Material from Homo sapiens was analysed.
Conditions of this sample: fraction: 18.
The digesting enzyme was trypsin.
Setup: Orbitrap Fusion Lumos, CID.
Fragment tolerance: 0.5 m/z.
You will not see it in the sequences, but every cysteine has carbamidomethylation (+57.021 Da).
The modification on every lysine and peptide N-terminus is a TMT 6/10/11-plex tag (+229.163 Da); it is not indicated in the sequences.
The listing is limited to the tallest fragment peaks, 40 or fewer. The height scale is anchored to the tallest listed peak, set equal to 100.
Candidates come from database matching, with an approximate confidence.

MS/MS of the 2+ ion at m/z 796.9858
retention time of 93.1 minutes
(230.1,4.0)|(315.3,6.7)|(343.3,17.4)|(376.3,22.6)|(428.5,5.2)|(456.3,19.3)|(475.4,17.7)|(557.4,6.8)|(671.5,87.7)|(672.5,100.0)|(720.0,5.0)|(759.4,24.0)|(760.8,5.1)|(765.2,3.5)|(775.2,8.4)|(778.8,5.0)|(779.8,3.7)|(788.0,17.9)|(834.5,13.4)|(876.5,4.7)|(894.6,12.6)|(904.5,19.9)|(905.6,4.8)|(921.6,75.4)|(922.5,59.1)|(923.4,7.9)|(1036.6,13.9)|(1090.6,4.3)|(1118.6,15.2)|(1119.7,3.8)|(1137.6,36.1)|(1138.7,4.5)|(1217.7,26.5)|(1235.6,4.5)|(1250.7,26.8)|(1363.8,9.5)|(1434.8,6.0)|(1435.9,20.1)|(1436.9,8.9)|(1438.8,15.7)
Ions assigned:
y1 +K: 376.3
y2 +V: 475.4
y4 +PV: 671.5
y5 +Y: 834.5
y6 +S: 921.6
y7 +D: 1036.6
y8 +T: 1137.6
y9 +I: 1250.7
b1 +L: 343.3
b2 +I: 456.3
b4 +TD: 672.5
b5 +S: 759.4
b8 +YPV: 1118.6
b9 +V: 1217.7
a1: 315.3
a2: 428.5
a6: 894.6
a8: 1090.6
b6-H2O or y6-NH3: 904.5
precursor-H2O++: 788.0
y8 M+1: 1138.7
Proposed sequence: LITDSYPVVK (99%)
Elemental formula: C69[13C]8H127N13[15N]2O20
Monoisotopic mass: 1591.9591 Da
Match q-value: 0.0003
Protein match: DNA polymerase delta subunit 4 (POLD4, Q9HCU8)
Position in protein: 6-15
Organism: Homo sapiens
Neutral mass: 1591.957 Da
Order not shown by the fragments: P7-V8